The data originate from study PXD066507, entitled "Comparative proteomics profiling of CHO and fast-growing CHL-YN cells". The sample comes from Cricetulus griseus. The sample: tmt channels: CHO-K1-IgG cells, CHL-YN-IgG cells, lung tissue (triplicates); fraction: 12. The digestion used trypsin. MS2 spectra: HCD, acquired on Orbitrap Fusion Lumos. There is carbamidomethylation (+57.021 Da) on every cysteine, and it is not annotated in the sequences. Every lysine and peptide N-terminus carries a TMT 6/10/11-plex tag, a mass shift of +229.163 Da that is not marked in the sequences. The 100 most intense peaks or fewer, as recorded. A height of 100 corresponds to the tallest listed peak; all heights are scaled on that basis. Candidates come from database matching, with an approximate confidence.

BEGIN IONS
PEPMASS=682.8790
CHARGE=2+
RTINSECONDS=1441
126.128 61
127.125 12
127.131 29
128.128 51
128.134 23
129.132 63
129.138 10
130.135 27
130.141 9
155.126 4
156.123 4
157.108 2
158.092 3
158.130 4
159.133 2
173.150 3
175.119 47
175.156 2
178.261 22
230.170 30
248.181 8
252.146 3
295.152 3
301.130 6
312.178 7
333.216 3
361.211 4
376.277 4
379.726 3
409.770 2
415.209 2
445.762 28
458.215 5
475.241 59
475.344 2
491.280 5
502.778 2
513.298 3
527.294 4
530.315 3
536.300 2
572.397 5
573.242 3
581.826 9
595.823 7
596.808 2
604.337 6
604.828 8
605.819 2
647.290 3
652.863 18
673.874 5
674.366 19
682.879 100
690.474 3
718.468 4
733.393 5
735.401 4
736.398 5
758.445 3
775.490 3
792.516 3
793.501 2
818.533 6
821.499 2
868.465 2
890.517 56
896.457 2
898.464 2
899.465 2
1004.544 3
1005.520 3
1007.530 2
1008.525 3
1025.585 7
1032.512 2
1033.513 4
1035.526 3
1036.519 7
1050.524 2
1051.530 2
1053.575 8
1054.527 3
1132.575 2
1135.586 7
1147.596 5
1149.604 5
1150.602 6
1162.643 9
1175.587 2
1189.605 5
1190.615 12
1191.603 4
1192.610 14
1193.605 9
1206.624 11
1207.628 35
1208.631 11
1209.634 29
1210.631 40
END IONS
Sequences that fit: {"MKGDYHR": 0.99}
Modifications: only the fixed ones
Chemical formula: C54[13C]8H99N15[15N]2O15S
Calculated mass: 1363.7436 Da
Share of listed intensity explained: 64%
Measured neutral mass: 1363.743 Da
Residues whose order the peaks leave open: none
Annotated peaks:
ion	m/z
reporter ion	126.128
reporter ion	127.125
reporter ion	127.131
reporter ion	128.128
reporter ion	128.134
reporter ion	129.132
reporter ion	129.138
reporter ion	130.135
reporter ion	130.141
y1-H2O	157.108
y1-NH3	158.092
y1	175.119
cleaved tag	230.170
y2-NH3	295.152
y2	312.178
a1	333.216
b1	361.211
b4++	445.762
y3-NH3	458.215
y3	475.241
y6++	502.778
b5++	527.294
int KGD	530.315
y4-NH3	573.242
b6++	595.823
y5	647.290
precursor-H2O++	673.874
precursor-NH3++	674.366
precursor++	682.879
a2	690.474
b2	718.468
b3	775.490
b4	890.517
y6	1004.544
a5	1025.585
b5	1053.575